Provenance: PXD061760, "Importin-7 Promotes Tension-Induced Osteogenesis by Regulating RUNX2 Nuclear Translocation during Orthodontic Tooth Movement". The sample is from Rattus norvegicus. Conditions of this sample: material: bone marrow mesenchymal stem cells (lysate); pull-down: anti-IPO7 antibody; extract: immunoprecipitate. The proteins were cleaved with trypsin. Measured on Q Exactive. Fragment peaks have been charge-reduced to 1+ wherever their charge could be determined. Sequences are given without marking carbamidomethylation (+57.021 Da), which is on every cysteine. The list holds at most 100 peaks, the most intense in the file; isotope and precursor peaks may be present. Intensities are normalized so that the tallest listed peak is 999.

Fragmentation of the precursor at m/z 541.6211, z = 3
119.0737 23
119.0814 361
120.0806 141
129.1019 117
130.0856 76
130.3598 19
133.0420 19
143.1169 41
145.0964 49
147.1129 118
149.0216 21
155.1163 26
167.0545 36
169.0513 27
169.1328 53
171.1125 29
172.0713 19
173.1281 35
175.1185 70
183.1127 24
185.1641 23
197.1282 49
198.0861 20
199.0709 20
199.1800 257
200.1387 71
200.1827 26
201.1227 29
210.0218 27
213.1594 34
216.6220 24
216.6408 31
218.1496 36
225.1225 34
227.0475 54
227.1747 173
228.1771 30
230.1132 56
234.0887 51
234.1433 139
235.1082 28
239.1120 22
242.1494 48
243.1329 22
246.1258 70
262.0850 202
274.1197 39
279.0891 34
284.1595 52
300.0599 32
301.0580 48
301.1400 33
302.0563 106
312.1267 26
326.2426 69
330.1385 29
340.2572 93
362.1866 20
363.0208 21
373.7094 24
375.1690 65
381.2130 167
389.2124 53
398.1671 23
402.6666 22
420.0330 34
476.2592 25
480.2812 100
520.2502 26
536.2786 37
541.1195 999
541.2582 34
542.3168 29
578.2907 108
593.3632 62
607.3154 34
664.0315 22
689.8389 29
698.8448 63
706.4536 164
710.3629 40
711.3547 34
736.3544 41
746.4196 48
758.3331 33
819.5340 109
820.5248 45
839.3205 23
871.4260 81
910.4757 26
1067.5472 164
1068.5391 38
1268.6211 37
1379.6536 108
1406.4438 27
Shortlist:
1. LLQSNPVLEAFGNAK with a sodium ion in place of a proton (+21.982 Da) (unlocalised) (probable, 90%)
Marked peaks: {"147.11": "y1", "218.15": "y2", "389.21": "y4", "536.28": "y5", "607.32": "y6", "758.33": "y7", "871.43": "y8", "1067.55": "y10", "1268.62": "y12", "698.84": "y13^2", "227.17": "b2", "129.10": "y1-H2O", "130.09": "y1-NH3", "200.14": "y2-H2O", "201.12": "y2-NH3", "1379.65": "y13-NH3", "689.84": "y13-H2O^2", "199.18": "a2", "312.13": "int(QSN-H2O)", "330.14": "int(QSN)", "120.08": "imm(F)", "200.18": "a2 13C", "228.18": "b2 13C"}